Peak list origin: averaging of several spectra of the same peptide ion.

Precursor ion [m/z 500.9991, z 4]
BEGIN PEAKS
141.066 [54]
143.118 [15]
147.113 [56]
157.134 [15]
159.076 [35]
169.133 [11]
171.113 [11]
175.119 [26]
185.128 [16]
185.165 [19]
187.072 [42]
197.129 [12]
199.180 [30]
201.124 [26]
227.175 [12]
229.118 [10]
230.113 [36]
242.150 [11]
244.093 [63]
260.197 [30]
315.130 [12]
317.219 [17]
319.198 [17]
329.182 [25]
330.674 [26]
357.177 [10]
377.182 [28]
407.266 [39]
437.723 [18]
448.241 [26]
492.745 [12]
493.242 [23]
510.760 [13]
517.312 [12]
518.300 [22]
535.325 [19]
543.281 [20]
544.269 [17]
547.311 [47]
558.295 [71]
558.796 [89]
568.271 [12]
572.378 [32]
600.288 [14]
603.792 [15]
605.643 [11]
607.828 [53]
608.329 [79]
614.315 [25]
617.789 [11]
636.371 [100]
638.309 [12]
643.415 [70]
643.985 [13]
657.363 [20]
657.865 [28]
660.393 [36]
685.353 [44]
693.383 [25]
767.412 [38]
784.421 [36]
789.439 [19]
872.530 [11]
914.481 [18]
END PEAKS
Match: ADGGDKGKTEQFMTQFLK
Estimated probability: 99%
Modifications: none
Calculated monoisotopic mass: 1999.9673 Da
Explained intensity: 32%
Cleavages seen: 10 of 17
Protein's organism: Escherichia coli
Peak identities:
  147.113 y1
  159.076 a2
  187.072 b2
  244.093 b3
  260.197 y2
  377.182 int(TQF)
  407.266 y3
  517.312 y4-H2O
  518.300 y4-NH3
  535.325 y4
  605.643 y16+++
  617.789 b12++
  636.371 y5
  643.985 y17+++
  767.412 y6
  784.421 y13-H2O++
  914.481 y7

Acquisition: This one is from Escherichia coli. How were the ions fragmented? By HCD.